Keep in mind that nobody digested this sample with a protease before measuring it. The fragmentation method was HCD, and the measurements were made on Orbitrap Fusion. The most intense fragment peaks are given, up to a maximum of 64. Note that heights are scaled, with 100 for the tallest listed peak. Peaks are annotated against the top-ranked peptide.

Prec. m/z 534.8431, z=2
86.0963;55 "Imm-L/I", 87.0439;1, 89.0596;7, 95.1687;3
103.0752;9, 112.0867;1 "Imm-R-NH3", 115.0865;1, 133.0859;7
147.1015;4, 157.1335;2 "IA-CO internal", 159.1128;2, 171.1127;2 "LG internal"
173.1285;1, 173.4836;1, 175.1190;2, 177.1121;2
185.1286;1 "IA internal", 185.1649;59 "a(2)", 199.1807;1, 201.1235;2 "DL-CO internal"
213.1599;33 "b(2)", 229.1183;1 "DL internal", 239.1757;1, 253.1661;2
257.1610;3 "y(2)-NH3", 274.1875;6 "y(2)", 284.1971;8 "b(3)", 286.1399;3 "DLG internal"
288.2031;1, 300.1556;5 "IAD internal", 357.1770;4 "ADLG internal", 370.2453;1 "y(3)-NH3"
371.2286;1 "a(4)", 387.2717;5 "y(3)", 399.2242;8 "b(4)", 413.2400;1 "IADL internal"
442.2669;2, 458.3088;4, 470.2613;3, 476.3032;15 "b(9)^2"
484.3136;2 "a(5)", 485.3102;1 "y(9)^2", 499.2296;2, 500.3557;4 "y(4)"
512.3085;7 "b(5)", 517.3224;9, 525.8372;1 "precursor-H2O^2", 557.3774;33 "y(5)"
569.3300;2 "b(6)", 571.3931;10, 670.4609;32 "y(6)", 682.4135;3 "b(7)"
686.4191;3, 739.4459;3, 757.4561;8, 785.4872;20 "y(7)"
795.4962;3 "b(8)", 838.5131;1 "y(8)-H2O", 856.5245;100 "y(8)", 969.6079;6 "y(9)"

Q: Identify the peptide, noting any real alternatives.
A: VIADLGLIRV, probability 99%

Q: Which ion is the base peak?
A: Peak m/z 856.5245 -> y(8): the last 8 residues (ADLGLIRV), charge 1+.